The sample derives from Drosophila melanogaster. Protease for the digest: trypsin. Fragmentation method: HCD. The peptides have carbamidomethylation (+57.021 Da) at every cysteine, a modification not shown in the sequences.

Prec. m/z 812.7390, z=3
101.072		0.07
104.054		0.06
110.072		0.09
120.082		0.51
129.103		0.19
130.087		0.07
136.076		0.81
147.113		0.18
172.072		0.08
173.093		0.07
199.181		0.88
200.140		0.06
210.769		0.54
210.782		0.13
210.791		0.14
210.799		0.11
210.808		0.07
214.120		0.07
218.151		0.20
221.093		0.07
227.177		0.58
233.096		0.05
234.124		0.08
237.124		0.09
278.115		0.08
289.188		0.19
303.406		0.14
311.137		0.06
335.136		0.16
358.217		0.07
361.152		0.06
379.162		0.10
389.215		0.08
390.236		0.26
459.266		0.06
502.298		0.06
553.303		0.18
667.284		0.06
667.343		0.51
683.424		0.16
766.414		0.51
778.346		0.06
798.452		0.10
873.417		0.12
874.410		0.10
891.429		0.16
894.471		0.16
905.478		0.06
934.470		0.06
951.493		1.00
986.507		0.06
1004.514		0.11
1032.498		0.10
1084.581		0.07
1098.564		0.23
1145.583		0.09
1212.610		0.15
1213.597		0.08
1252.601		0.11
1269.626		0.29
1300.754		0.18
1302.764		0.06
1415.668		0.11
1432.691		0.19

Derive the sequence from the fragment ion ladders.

The precursor's neutral mass is 2435.195 Da, given m/z 812.7390 and charge 3+.

y-ion ladder, read starting at the C-terminus, from H2O plus a proton (19.018):
y1 147.113: +128.095 = K
y2 218.151: +71.038 = A
y3 289.188: +71.037 = A
y4 390.236: +101.048 = T
y5 553.303: +163.067 = Y
y6 667.343: +114.040 = N
y7 766.414: +99.071 = V
y8 894.471: +128.057 = Q
y9 951.493: +57.022 = G
y10 1098.564: +147.071 = F
y11 1212.610: +114.046 = N
y12 1269.626: +57.016 = G
y13 1432.691: +163.065 = Y
Interval from the last y ion to the full peptide (MH+): 1003.51 = unidentified residues

In the b series, reading runs from the N-terminus and begins at a proton (1.007):
b2 227.177: +226.170 = perhaps L/I + L/I
b3 358.217: +131.040 = M
b4 459.266: +101.049 = T
b? 891.429: +432.163 = unidentified residues
b? 1004.514: +113.085 = L/I

The steps fix <gap 226.170>MT<gap 432.163>LYGNFGQVNYTAAK, where a mass stands for residues that they leave open. L = Leu or Ile.

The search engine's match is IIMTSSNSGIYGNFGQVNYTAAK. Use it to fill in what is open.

Gap 226.170 -> II (226.168)
Gap 432.163 -> SSNSG (432.160)
Calculated mass 2435.179 Da; observed 2435.195 Da.

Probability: 0.99
Ions assigned: 147.11 -> y(1), 218.15 -> y(2), 289.19 -> y(3), 390.24 -> y(4), 553.30 -> y(5), 667.34 -> y(6), 766.41 -> y(7), 894.47 -> y(8), 951.49 -> y(9), 1098.56 -> y(10), 1212.61 -> y(11), 1269.63 -> y(12), 1432.69 -> y(13), 227.18 -> b(2), 358.22 -> b(3), 459.27 -> b(4), 891.43 -> b(9), 1004.51 -> b(10), 129.10 -> y(1)-H2O, 130.09 -> y(1)-NH3, 200.14 -> y(2)-H2O, 934.47 -> y(9)-NH3, 1252.60 -> y(12)-NH3, 1415.67 -> y(13)-NH3, 873.42 -> b(9)-H2O, 874.41 -> b(9)-NH3, 986.51 -> b(10)-H2O, 199.18 -> a(2), 172.07 -> GN internal, 173.09 -> TA internal, 214.12 -> VN internal, 221.09 -> YG internal, 233.10 -> MT internal, 278.12 -> NY internal, 335.14 -> YGN internal, 361.15 -> NYT-H2O internal, 379.16 -> NYT internal, 101.07 -> immonium Q, 104.05 -> immonium M, 120.08 -> immonium F, 136.08 -> immonium Y